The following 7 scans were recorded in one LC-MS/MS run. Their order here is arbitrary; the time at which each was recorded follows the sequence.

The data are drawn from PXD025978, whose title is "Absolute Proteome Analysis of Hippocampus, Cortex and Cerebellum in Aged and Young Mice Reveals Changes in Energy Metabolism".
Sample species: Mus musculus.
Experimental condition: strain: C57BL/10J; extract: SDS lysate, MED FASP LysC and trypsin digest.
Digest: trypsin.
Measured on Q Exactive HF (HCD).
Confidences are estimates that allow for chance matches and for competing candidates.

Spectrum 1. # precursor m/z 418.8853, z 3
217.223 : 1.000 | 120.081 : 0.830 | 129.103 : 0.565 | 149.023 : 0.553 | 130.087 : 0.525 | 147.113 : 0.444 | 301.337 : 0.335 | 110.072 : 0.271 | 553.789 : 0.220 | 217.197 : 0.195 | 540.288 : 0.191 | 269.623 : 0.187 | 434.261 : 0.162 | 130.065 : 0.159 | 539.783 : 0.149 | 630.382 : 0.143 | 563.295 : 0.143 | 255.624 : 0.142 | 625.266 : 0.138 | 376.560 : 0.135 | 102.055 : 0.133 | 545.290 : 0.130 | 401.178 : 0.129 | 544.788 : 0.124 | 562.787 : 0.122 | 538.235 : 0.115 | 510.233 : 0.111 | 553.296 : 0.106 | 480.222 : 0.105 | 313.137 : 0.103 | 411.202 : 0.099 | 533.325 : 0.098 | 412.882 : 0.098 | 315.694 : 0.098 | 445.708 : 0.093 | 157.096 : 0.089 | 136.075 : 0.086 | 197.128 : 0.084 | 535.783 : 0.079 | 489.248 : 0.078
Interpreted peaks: {"102.055": "imm(E)", "110.072": "imm(H)", "129.103": "y(1)-H2O", "130.087": "y(1)-NH3", "147.113": "y(1)", "269.623": "b(4) 2+", "313.137": "b(5) 2+", "315.694": "y(6) 2+", "401.178": "b(3)", "411.202": "b(7) 2+", "412.882": "precursor-H2O 3+", "434.261": "y(4)", "445.708": "b(8)-H2O 2+", "533.325": "y(5)", "538.235": "b(4)", "625.266": "b(5)", "630.382": "y(6)"}
Peptide: N[Deamidated]ERHSPVSSLK
Probability: 0.95
Runners-up: none close
Elution time: 20.9 minutes

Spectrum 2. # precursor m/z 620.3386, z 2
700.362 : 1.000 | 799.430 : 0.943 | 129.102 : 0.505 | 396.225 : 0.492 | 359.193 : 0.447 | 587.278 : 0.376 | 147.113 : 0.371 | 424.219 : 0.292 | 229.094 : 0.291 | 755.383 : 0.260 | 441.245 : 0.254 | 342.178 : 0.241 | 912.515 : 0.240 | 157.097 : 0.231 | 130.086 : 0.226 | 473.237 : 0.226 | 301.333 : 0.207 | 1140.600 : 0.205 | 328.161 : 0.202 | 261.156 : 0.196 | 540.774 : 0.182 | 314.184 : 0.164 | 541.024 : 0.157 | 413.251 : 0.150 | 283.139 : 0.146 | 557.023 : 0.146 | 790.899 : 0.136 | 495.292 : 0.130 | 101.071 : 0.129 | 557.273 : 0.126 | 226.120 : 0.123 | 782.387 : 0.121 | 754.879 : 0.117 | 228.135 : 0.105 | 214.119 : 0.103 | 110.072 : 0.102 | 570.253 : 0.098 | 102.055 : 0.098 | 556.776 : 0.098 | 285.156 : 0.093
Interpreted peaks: {"129.102": "a(2)", "130.086": "y(1)-NH3", "147.113": "y(1)", "157.097": "b(2)", "214.119": "b(3)", "228.135": "int NL", "229.094": "int NN", "285.156": "int GNL", "328.161": "b(4)", "342.178": "int INN", "359.193": "y(3)", "413.251": "a(5)", "424.219": "b(5)-NH3", "441.245": "b(5)", "473.237": "y(4)", "570.253": "y(5)-NH3", "587.278": "y(5)", "700.362": "y(6)", "799.430": "y(7)", "912.515": "y(8)", "1140.600": "y(11)"}
Peptide: VGGNLVINNPDK
Probability: 0.99
Runners-up: none close
Elution time: 47.5 minutes

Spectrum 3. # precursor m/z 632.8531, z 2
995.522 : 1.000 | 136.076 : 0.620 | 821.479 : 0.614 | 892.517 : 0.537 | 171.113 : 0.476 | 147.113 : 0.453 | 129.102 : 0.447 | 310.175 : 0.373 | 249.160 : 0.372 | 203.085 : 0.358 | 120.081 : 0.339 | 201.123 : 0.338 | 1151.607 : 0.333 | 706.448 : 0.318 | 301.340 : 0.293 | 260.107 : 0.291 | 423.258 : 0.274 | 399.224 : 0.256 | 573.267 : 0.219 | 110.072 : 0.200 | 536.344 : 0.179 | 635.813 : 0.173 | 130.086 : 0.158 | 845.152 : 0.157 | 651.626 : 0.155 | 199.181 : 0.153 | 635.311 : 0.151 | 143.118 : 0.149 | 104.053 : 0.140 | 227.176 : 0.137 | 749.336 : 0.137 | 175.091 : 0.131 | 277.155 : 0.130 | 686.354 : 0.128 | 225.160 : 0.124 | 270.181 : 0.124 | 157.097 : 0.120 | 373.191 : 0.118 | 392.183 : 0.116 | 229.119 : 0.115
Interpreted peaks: {"129.102": "y(1)-H2O", "130.086": "y(1)-NH3", "136.076": "imm(Y)", "143.118": "a(2)", "147.113": "y(1)", "157.097": "int GV", "171.113": "b(2)", "175.091": "int VC-CO", "199.181": "int LL-CO", "203.085": "int VC", "227.176": "int LL", "249.160": "int IY-CO", "260.107": "int GVC", "270.181": "b(3)", "277.155": "int IY", "310.175": "y(2)", "373.191": "b(4)", "399.224": "int N[Deamidated]GLL", "423.258": "y(3)", "536.344": "y(4)", "706.448": "y(6)", "821.479": "y(7)", "892.517": "y(8)", "995.522": "y(9)", "1151.607": "y(11)"}
Peptide: LGVCAN[Deamidated]GLLIYK
Probability: 0.99
Runners-up: none close
Elution time: 92.0 minutes

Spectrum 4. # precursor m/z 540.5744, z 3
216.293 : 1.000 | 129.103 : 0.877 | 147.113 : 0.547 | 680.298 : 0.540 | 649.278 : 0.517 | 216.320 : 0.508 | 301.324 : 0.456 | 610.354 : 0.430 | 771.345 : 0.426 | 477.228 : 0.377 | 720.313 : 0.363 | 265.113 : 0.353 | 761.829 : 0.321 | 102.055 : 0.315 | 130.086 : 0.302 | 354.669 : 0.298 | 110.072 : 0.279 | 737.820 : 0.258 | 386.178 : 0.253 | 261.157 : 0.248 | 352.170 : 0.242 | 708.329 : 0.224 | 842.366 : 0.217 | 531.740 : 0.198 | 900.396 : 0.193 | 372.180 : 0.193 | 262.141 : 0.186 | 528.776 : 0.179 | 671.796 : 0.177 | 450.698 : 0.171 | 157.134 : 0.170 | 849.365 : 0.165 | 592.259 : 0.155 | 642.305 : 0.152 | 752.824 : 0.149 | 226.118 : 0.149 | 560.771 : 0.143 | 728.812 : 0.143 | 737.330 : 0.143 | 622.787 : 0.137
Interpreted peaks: {"102.055": "imm(E)", "129.103": "y(1)-H2O", "130.086": "y(1)-NH3", "147.113": "y(1)", "262.141": "y(2)", "265.113": "b(5) 2+", "372.180": "int LEE", "386.178": "b(7) 2+", "450.698": "b(8) 2+", "477.228": "y(5)", "592.259": "y(6)", "642.305": "b(6)", "649.278": "y(7)", "720.313": "y(8)", "752.824": "y(15)-H2O 2+", "761.829": "y(15) 2+", "771.345": "b(7)", "849.365": "y(9)", "900.396": "b(8)"}
Peptide: PGCRDLEEAGDSGADK
Probability: 0.90
Runners-up: none close
Elution time: 27.7 minutes

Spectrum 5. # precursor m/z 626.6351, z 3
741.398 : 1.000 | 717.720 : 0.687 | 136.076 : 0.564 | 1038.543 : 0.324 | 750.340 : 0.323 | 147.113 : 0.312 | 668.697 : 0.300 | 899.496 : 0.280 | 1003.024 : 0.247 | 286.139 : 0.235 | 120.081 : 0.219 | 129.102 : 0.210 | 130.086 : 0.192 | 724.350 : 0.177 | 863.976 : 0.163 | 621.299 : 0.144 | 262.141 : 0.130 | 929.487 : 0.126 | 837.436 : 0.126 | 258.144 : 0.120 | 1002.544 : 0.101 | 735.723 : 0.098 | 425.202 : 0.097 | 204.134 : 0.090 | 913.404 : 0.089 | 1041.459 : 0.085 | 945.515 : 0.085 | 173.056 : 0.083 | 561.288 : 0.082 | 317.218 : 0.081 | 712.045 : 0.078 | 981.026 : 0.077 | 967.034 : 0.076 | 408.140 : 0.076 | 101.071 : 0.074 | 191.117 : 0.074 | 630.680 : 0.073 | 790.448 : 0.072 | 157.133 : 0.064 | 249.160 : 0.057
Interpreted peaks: {"101.071": "imm(Q)", "120.081": "imm(F)", "129.102": "y(1)-H2O", "130.086": "y(1)-NH3", "136.076": "imm(Y)", "147.113": "y(1)", "204.134": "y(2)", "286.139": "int DIG", "317.218": "y(3)", "408.140": "int DEY", "561.288": "y(5)", "621.299": "b(5)", "724.350": "y(6)", "750.340": "b(6)", "837.436": "y(7)", "913.404": "b(7)", "1041.459": "b(8)"}
Peptide: TRFTDEYQLYEDIGK
Probability: 0.99
Runners-up: none close
Elution time: 72.7 minutes

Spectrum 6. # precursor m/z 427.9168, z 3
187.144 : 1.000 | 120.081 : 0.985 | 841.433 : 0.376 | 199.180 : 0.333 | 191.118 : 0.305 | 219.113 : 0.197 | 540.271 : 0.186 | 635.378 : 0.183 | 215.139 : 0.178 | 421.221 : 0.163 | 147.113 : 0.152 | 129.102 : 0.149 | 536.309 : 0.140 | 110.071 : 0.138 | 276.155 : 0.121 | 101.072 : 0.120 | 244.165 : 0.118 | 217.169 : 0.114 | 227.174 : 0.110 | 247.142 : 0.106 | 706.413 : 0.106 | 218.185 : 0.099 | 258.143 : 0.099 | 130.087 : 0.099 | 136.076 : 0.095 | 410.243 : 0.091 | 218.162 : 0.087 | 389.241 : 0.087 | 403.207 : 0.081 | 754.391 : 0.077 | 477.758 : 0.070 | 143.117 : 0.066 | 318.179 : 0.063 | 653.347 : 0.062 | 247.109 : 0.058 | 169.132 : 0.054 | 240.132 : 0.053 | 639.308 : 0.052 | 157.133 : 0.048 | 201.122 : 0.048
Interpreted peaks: {"110.071": "imm(H)", "187.144": "a(2)", "215.139": "b(2)", "247.109": "y(2)", "403.207": "y(3)", "421.221": "y(7) 2+", "477.758": "y(8) 2+", "540.271": "y(4)", "653.347": "y(5)", "754.391": "y(6)", "841.433": "y(7)"}
Peptide: TLLISTLHRPM
Probability: 0.99
Runners-up: none close
Elution time: 69.5 minutes

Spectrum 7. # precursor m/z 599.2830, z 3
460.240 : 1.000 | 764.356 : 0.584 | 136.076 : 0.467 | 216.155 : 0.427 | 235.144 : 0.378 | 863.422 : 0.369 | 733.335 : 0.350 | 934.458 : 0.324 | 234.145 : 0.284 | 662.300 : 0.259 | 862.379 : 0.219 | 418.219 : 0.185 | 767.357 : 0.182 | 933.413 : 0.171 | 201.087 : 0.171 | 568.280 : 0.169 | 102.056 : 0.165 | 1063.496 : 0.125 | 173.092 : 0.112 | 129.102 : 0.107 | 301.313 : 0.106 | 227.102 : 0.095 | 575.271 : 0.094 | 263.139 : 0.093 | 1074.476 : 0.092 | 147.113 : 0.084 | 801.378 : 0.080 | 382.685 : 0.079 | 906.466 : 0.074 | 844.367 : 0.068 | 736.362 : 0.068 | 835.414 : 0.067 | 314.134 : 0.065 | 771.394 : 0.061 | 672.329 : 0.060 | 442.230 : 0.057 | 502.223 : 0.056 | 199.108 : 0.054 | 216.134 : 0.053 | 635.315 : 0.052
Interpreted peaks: {"102.056": "imm(E)", "129.102": "y(1)-H2O", "136.076": "imm(Y)", "147.113": "y(1)", "173.092": "y(3)-H2O 2+", "199.108": "int PE-CO", "201.087": "int AE", "216.134": "y(2)-H2O", "227.102": "int PE", "234.145": "y(2)", "235.144": "a(2)", "263.139": "b(2)", "314.134": "int PES", "382.685": "b(6) 2+", "442.230": "y(4)-H2O", "460.240": "y(4)", "502.223": "int TRDE", "575.271": "y(5)", "635.315": "b(5)", "662.300": "y(6)", "733.335": "y(7)", "736.362": "a(6)", "764.356": "b(6)", "767.357": "y(14) 2+", "844.367": "y(8)-H2O", "862.379": "y(8)", "863.422": "b(7)", "906.466": "a(8)", "933.413": "y(9)", "934.458": "b(8)", "1063.496": "b(9)"}
Peptide: YVTRDEVAEASDPESK
Probability: 0.99
Runners-up: none close
Elution time: 33.1 minutes